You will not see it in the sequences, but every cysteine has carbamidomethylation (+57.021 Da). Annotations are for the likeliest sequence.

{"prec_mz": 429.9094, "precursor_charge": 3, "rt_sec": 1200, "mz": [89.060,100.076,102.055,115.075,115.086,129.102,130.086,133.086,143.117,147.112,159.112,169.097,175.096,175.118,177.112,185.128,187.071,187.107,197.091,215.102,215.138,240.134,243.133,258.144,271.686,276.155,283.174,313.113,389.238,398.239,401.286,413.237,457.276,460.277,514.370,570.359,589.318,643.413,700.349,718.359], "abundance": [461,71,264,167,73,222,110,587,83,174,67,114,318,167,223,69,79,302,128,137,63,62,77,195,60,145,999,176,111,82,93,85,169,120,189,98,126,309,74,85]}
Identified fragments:
147.112	y1 +K
276.155	y2 +Q[Deamidated]
389.238	y3 +L
460.277	y4 +A
589.318	y5 +E
718.359	y6 +E
457.276	b5
570.359	b6 +L
129.102	y1-H2O
130.086	y1-NH3
258.144	y2-H2O
700.349	y6-H2O
102.055	imm E
Best hit: SKLAGLEEALQ[Deamidated]K (prob. 0.99)
PTMs: deamidation on Q11
Formula: C56H98N14O20
Calculated mass: 1286.7082 Da
Bond coverage: 7 of 11
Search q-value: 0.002
Observed mass: 1286.706 Da
Residues the ladder does not order: S1-G5

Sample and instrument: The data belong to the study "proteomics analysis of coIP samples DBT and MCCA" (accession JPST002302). The material is from Mus musculus. Conditions of this sample: treatment: anti-MCCA antibody pull-down. For digestion, trypsin was used. Fragment spectra were generated by HCD and measured on Q Exactive.